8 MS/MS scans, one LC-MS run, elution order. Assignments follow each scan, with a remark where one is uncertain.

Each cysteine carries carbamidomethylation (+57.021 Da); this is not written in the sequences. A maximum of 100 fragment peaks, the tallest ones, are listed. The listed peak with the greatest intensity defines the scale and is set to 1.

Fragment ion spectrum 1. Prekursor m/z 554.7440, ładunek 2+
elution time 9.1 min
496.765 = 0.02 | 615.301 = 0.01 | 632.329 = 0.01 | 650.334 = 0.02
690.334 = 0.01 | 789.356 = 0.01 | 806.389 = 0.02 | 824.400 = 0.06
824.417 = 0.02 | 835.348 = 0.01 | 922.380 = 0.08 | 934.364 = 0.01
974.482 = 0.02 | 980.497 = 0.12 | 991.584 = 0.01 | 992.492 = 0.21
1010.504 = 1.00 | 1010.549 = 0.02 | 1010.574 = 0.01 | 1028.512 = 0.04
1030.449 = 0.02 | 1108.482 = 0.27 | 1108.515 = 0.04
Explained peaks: 835.348 = y6, 922.380 = y7 +S, 934.364 = b8, 650.334 = y5-H3PO4, 824.400 = y7-H3PO4, 1108.482 = p
Peptide candidates:
1) SVSSSS(ph)YRR (0.40)
2) SVSSS(ph)SYRR (0.35)
3) SVSS(ph)SSYRR (0.10)
The fragments leave the site open.
Organism: Homo sapiens; Measured neutral mass: 1107.473 Da

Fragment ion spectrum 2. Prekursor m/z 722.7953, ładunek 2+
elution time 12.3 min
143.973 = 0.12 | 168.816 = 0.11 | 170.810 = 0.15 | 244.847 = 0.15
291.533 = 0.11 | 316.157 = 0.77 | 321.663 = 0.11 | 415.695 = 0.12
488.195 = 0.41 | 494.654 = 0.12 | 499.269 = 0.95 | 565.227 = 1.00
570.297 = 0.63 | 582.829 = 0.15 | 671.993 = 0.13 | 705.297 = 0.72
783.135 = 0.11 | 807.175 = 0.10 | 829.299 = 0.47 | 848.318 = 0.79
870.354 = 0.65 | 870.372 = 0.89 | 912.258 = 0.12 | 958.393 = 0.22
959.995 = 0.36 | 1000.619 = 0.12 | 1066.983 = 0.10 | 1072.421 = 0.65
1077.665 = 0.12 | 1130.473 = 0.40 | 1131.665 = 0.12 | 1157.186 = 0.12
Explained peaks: 499.269 = y4, 570.297 = y5 +A, 870.354 = y7 +GY(ph), 1072.421 = y9 +DS, 565.227 = y10^2 +G, 316.157 = b3 +DSL, 488.195 = b5 +GD
Peptide candidates:
1) DSLGDSGY(ph)ASQHK (0.95)
PTMs: phosphorylation on Y8; Organism: Homo sapiens; Measured neutral mass: 1443.576 Da

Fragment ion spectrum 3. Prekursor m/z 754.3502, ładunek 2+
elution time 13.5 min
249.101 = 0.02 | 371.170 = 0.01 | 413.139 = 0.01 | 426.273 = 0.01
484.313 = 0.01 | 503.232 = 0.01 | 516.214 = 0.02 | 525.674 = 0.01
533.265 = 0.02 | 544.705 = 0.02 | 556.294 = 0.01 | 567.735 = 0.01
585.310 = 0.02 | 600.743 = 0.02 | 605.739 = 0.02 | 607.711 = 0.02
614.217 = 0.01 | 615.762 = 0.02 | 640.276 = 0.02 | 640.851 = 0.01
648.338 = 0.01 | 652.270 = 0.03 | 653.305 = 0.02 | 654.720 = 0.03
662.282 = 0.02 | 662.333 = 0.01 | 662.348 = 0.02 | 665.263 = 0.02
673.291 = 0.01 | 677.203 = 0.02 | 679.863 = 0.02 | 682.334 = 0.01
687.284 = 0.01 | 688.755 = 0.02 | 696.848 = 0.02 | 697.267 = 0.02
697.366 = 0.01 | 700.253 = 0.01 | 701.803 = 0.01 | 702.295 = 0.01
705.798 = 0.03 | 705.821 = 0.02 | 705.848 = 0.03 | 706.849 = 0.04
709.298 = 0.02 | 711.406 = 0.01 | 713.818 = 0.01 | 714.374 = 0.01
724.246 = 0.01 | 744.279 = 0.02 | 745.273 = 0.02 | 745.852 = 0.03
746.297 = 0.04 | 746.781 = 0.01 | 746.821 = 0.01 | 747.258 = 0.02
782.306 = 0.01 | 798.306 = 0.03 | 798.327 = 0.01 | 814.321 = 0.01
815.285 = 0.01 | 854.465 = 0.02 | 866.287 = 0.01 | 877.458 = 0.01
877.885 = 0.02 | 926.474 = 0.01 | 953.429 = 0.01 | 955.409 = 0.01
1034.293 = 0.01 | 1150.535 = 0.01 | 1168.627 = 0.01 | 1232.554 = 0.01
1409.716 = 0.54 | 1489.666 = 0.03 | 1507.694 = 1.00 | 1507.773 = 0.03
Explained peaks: 533.265 = y4, 700.253 = y5 +S(ph), 371.170 = b3 +NQQ, 1232.554 = b10, 926.474 = y8-H3PO4, 648.338 = y11-H3PO4^2, 877.458 = b8-H3PO4, 1507.694 = p
Peptide candidates:
1) NQQIARPS(ph)QEEK (0.90)
PTMs: phosphorylation on S8; Organism: Homo sapiens; Measured neutral mass: 1506.686 Da

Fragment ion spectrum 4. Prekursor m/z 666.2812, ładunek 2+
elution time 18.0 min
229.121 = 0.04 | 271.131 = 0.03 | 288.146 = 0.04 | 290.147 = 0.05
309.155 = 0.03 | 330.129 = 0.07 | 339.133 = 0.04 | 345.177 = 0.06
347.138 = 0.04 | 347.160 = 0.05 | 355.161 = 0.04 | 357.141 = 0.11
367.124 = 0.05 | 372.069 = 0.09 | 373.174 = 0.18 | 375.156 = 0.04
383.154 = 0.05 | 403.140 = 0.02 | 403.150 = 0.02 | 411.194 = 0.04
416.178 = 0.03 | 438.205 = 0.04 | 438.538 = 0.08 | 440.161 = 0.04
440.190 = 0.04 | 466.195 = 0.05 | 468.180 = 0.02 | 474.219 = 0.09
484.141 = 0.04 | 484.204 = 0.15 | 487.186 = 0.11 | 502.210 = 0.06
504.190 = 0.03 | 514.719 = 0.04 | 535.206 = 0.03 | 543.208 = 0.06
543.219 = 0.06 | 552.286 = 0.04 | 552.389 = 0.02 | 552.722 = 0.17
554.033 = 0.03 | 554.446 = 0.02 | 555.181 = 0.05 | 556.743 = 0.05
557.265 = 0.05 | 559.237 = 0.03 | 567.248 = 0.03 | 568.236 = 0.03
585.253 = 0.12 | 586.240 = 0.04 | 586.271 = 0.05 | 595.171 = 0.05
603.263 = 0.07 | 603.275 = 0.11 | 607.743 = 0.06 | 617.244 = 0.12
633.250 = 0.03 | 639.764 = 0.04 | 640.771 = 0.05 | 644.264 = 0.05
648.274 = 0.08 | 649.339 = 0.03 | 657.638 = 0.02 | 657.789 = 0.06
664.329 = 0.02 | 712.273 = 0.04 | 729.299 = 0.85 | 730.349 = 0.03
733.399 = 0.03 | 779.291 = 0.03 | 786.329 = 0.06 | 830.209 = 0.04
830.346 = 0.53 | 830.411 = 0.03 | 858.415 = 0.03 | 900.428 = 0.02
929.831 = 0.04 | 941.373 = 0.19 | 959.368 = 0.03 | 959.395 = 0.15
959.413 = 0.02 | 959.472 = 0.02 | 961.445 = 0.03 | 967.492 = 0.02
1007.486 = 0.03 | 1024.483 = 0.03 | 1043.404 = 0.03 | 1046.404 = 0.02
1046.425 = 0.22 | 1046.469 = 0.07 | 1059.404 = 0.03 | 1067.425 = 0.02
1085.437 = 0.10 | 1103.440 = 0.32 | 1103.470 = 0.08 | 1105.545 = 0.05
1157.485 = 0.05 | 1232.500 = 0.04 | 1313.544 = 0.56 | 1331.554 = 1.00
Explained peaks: 290.147 = y2 +DR, 729.299 = y5 +PY(ph)V, 830.346 = y6 +T, 959.395 = y7 +E, 1046.425 = y8 +S, 1103.440 = y9 +G, 1232.500 = y10 +E, 229.121 = b2 +VE, 373.174 = b4 +GS, 502.210 = b5 +E, 603.263 = b6 +T, 712.273 = y5-NH3, 941.373 = y7-H2O, 1085.437 = y9-H2O, 543.219 = y9-H2O^2, 607.743 = y10-H2O^2, 355.161 = b4-H2O, 484.204 = b5-H2O, 585.253 = b6-H2O, 345.177 = a4, 474.219 = a5, 1331.554 = p, 403.150 = internal EGSE, 440.161 = internal PY(ph)V
Peptide candidates:
1) VEGSETPY(ph)VDR (0.99)
PTMs: phosphorylation on Y8; Organism: Homo sapiens; Measured neutral mass: 1330.548 Da

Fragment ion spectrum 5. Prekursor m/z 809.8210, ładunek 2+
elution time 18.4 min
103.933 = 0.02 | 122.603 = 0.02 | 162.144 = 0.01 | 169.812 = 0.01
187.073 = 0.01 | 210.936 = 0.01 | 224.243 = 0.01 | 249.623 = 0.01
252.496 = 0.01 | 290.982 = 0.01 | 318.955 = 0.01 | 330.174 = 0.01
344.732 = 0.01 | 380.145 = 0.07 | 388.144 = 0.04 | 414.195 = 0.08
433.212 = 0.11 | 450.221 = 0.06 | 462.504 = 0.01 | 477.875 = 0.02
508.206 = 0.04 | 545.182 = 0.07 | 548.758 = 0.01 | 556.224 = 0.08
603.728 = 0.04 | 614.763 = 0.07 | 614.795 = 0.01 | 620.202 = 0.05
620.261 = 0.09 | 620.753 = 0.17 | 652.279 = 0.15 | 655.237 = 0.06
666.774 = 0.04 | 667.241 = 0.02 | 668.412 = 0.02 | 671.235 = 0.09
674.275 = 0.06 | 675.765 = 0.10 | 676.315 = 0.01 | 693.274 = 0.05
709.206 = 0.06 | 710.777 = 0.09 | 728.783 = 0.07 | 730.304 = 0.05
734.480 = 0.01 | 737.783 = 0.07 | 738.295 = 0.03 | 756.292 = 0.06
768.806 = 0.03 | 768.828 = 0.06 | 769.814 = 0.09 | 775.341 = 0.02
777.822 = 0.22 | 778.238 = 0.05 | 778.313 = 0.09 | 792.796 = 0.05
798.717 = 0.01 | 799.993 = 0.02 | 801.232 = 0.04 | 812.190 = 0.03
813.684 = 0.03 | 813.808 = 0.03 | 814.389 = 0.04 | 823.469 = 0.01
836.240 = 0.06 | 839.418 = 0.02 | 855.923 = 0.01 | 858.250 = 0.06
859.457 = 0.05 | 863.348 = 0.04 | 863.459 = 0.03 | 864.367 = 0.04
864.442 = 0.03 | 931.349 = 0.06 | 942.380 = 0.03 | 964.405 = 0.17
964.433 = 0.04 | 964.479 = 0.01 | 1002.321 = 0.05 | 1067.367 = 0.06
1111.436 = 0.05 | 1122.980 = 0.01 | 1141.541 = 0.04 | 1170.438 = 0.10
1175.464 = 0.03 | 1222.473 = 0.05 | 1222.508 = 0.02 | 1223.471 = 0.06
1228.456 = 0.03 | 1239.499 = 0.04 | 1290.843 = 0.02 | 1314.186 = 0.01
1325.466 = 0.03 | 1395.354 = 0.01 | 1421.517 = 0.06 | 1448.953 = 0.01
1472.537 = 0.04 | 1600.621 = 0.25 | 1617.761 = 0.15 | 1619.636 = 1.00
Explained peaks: 450.221 = y4, 863.348 = y7 +Y(ph)GI, 964.405 = y8 +T, 1111.436 = y9 +M(ox), 556.224 = y9^2, 1239.499 = y10 +Q, 620.261 = y10^2, 380.145 = b3 +YSE, 508.206 = b4 +Q, 655.237 = b5 +M(ox), 756.292 = b6 +T, 1472.537 = b12, 1222.473 = y10-NH3, 675.765 = y11-H2O^2, 1325.466 = b11-H2O, 777.822 = p-CH4SO^2, 1223.471 = y10-NH3 isotope
Peptide candidates:
1) YSEQM(ox)TY(ph)GISSEK (0.99)
PTMs: oxidation on M5 and phosphorylation on Y7; Organism: Homo sapiens; Measured neutral mass: 1617.627 Da

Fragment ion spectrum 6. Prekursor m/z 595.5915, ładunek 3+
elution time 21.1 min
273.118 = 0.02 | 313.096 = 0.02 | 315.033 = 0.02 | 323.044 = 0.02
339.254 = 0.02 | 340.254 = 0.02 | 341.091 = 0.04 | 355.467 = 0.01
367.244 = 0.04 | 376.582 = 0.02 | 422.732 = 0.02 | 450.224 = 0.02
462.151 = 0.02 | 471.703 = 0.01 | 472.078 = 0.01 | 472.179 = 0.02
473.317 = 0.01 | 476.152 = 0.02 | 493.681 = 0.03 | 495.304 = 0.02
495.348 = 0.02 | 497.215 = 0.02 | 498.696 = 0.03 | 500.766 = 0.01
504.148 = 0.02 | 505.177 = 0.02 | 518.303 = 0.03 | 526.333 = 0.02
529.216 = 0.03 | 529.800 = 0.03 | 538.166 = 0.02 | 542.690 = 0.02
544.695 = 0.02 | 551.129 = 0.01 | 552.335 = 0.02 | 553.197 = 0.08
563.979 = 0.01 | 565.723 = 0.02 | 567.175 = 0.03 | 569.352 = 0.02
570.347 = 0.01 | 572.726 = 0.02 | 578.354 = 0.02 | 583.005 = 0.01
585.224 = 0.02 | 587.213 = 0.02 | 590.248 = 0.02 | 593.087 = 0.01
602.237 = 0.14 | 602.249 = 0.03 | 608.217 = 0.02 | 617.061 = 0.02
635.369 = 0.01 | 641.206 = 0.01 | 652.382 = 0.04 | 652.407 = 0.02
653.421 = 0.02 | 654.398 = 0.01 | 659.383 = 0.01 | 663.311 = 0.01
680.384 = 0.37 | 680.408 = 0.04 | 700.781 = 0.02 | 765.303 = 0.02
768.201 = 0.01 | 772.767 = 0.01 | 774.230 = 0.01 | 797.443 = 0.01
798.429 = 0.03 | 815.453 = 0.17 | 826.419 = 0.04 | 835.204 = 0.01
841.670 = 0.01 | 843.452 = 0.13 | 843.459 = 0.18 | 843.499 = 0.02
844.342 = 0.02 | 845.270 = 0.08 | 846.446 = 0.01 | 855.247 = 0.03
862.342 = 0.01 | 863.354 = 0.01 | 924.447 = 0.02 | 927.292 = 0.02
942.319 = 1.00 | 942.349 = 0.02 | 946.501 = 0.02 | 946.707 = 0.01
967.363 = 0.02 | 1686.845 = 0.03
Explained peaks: 505.177 = y3 +Y(ph)SR, 602.237 = y4 +P, 845.270 = y5 +Y(ph), 942.319 = y6 +P, 553.197 = y7^2 +Y, 367.244 = b3 +RPI, 495.304 = b4 +Q, 552.335 = b5 +G, 680.384 = b6 +Q, 843.452 = b7 +Y, 608.217 = y8-H2O^2, 826.419 = b7-NH3, 339.254 = a3, 815.453 = a7, 313.096 = internal PY(ph)-CO, 341.091 = internal PY(ph)
Peptide candidates:
1) RPIQGQYPY(ph)PY(ph)SR (0.80)
2) RPIQGQYPY(ph)PYS(ph)R (0.20)
The fragments leave the site open.
Organism: Homo sapiens; Measured neutral mass: 1783.753 Da

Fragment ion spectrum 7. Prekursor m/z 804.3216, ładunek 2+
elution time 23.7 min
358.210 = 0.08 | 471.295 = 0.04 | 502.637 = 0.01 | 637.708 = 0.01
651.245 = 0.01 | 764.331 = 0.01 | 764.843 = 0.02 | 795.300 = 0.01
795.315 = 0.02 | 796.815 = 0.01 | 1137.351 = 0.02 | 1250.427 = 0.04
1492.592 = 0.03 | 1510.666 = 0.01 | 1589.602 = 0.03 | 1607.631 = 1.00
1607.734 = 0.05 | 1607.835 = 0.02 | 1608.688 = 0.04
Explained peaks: 358.210 = y3 +PNK, 471.295 = y4 +L, 1137.351 = b9, 1250.427 = b10 +L, 795.315 = p-H2O^2, 1607.631 = p
Peptide candidates:
1) GGAHDY(ph)Y(ph)NVLPNK (0.60)
Measured neutral mass: 1606.629 Da

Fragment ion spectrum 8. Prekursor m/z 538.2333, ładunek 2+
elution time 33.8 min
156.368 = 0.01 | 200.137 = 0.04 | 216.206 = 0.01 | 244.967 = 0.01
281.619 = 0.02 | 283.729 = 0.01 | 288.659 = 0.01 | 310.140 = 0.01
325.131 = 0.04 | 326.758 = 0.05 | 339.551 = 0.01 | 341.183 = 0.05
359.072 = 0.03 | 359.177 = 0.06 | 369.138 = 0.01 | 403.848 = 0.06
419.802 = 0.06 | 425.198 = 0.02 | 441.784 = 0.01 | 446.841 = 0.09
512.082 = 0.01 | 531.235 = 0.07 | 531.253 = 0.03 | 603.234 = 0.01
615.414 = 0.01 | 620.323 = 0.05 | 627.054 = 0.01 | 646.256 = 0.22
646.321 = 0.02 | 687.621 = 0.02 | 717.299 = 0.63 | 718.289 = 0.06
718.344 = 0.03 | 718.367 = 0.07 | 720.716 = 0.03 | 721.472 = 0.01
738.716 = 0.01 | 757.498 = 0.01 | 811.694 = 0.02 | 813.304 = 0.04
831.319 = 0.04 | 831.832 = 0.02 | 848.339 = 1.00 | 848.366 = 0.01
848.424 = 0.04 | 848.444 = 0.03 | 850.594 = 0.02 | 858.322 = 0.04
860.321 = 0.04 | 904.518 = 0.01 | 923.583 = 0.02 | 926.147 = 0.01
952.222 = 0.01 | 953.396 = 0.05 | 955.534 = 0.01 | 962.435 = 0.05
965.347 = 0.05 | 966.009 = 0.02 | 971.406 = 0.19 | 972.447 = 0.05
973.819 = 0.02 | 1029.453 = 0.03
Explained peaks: 531.235 = y3 +Y(ph)LR, 646.256 = y4 +D, 717.299 = y5 +A, 848.339 = y6 +M, 359.177 = b3 +NLM, 831.319 = y6-NH3, 200.137 = a2
Peptide candidates:
1) NLMADY(ph)LR (0.98)
PTMs: phosphorylation on Y6; Organism: Homo sapiens; Measured neutral mass: 1074.452 Da

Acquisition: Organism(s): Homo sapiens. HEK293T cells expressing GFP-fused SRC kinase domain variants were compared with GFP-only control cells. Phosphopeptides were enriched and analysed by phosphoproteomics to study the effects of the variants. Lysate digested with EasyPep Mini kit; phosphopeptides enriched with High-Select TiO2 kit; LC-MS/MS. Conditions of this sample: strain: HEK293T; material: cell lysate; extract: TiO2 phosphopeptide enrichment. enzyme=trypsin.